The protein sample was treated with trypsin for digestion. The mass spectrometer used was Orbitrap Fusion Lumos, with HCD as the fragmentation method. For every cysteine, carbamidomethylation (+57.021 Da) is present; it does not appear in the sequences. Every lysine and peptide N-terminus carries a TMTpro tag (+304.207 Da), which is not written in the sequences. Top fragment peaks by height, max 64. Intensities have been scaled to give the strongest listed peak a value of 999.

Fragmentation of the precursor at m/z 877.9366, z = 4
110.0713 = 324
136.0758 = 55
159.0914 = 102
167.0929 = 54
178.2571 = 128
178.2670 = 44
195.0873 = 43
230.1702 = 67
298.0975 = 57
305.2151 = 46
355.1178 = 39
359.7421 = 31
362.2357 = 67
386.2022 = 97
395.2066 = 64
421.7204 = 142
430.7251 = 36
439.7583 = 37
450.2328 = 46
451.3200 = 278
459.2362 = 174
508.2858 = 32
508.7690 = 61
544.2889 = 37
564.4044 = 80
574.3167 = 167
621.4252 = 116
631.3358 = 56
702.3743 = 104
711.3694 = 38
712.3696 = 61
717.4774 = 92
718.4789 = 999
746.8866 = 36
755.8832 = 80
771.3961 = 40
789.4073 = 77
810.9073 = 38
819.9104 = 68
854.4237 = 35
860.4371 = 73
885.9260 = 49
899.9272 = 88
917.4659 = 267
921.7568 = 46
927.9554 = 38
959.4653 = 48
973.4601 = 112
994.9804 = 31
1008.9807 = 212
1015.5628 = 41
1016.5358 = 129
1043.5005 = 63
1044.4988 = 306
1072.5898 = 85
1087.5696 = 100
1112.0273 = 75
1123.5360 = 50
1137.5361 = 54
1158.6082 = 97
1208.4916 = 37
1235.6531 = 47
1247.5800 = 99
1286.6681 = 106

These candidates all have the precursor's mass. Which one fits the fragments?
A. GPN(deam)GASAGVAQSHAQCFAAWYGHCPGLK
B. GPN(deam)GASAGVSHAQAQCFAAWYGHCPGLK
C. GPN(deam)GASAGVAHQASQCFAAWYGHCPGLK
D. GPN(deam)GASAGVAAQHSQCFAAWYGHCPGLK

Select D (GPN(deam)GASAGVAAQHSQCFAAWYGHCPGLK). The b and y ion matches total 29 for A, 28 for B, 31 for C and 34 for D.

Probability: 98%
Assignments:
718.4789: y4
110.0713: imm(H)
1044.4988: b19 2+
451.3200: y1
917.4659: b8
1008.9807: b18 2+
574.3167: b3
1016.5358: b9
621.4252: y3
973.4601: b17 2+
1286.6681: b12
702.3743: b5
159.0914: imm(W)
1087.5696: b10
1247.5800: b22 2+
1158.6082: b11
899.9272: b16 2+
1072.5898: y7
564.4044: y2
755.8832: b14 2+
789.4073: b6
1112.0273: y16 2+
860.4371: b7
819.9104: b15 2+
362.2357: b1
1043.5005: y15 2+
712.3696: b13 2+
298.0975: int HC
631.3358: b4
136.0758: imm(Y)
167.0929: int GH-CO
1137.5361: b20 2+
1235.6531: y8
305.2151: intact tag
195.0873: int GH
1015.5628: y6
771.3961: b6-H2O
355.1178: int GHC
810.9073: b15-H2O 2+
711.3694: y9 2+
439.7583: y5 2+
746.8866: y10 2+
508.2858: y6 2+
359.7421: y4 2+